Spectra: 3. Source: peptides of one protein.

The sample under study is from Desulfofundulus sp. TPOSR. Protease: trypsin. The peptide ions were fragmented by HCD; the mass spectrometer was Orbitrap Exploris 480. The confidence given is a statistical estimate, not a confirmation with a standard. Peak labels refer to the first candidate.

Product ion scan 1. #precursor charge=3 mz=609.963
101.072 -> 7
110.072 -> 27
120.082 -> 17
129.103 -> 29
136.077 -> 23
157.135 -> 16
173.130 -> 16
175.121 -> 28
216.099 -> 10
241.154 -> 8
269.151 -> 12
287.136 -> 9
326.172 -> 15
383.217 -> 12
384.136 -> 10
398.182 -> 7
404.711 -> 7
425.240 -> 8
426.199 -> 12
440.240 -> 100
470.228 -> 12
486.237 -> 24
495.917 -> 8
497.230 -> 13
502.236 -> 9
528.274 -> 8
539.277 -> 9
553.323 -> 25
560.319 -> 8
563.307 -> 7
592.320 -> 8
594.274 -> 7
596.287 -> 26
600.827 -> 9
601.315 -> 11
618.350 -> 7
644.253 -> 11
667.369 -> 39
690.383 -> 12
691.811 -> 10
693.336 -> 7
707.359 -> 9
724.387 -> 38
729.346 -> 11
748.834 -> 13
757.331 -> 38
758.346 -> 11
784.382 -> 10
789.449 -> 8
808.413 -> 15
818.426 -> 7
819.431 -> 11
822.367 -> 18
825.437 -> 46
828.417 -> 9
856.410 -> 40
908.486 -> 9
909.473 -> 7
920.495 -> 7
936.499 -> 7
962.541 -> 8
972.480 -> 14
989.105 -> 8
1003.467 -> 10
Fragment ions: 110.072 imm(H), 136.077 imm(Y), 175.121 y1, 383.217 y3, 384.136 int(HMD), 398.182 b3, 404.711 y8-NH3(2+), 440.240 y4, 553.323 y5, 594.274 int(PHMDI), 644.253 b5, 667.369 y6, 707.359 y7-NH3, 724.387 y7, 729.346 a6, 757.331 b6, 784.382 y14(2+), 808.413 y8-NH3, 825.437 y8, 828.417 a7, 856.410 b7, 972.480 y9
ID: YPHMDIVM[+15.9949]TGNIGAHR [confident, 99%]

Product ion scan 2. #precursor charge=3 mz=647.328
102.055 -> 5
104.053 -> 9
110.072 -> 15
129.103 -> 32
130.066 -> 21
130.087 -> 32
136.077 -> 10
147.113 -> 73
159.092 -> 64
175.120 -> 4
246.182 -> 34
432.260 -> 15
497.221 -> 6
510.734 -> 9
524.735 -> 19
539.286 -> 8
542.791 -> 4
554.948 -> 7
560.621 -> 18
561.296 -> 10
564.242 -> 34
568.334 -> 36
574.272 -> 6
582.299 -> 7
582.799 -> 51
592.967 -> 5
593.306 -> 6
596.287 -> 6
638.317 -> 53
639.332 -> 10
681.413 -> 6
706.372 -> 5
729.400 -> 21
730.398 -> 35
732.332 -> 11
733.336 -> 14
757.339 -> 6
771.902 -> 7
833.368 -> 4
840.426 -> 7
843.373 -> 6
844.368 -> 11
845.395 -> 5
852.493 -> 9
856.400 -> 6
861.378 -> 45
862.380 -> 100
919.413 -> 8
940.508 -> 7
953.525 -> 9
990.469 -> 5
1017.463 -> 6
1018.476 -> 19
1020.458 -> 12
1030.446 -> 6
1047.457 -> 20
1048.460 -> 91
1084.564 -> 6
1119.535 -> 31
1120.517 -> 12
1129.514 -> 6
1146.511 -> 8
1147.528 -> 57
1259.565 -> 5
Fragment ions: 104.053 imm(M), 110.072 imm(H), 129.103 y1-H2O, 130.087 y1-NH3, 136.077 imm(Y), 147.113 y1, 497.221 int(HMDI), 542.791 y10(2+), 560.621 y15(3+), 568.334 y5, 681.413 y6, 706.372 y13(2+), 757.339 b6, 771.902 y14(2+), 840.426 y15(2+), 852.493 y8, 856.400 b7, 953.525 y9, 1084.564 y10, 1259.565 b11
ID: YPHMDIVMTGNIGAHRK [confident, 99%]

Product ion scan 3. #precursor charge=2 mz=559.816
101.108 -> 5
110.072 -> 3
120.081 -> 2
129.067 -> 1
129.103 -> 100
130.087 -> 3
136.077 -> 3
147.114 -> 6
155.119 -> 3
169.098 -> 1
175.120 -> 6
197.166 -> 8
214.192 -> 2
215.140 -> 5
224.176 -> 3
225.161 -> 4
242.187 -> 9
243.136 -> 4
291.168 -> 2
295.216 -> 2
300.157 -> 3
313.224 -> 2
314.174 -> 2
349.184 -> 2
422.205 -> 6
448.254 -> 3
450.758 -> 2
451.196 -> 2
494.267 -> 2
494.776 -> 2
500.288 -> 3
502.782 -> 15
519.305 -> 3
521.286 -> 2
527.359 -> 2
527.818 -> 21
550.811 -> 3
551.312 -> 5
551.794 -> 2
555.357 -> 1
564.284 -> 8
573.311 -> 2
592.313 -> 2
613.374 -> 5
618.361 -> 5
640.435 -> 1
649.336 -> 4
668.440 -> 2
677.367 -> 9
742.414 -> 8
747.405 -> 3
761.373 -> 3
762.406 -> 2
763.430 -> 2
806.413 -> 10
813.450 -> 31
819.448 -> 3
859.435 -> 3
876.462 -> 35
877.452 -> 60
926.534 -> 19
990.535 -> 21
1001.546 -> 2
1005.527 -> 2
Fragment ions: 101.108 a1, 175.120 y1, 214.192 a2, 224.176 b2-H2O, 225.161 b2-NH3, 242.187 b2, 295.216 b3-H2O, 313.224 b3, 314.174 int(LAE), 451.196 y3, 500.288 y4-CH4SO, 527.359 a5, 527.818 precursor-CH4SO(2+), 550.811 precursor-H2O(2+), 551.312 precursor-NH3(2+), 555.357 b5, 564.284 y4, 613.374 y5-CH4SO, 668.440 b6, 677.367 y5, 742.414 y6-CH4SO, 806.413 y6, 813.450 y7-CH4SO, 859.435 y7-H2O, 877.452 y7, 926.534 y8-CH4SO, 990.535 y8
ID: KLAEIIM[+15.9949]ER [confident, 99%]

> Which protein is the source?
CbiX protein (SAMN02745219_00948, A0A1M6DKB4, Desulfofundulus thermosubterraneus).

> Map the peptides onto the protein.
YPHMDIVMTGNIGAHR (92-107), YPHMDIVMTGNIGAHRK (92-108), KLAEIIMER (108-116).

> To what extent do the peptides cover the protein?
They account for 25 of the protein's 128 residues (20%).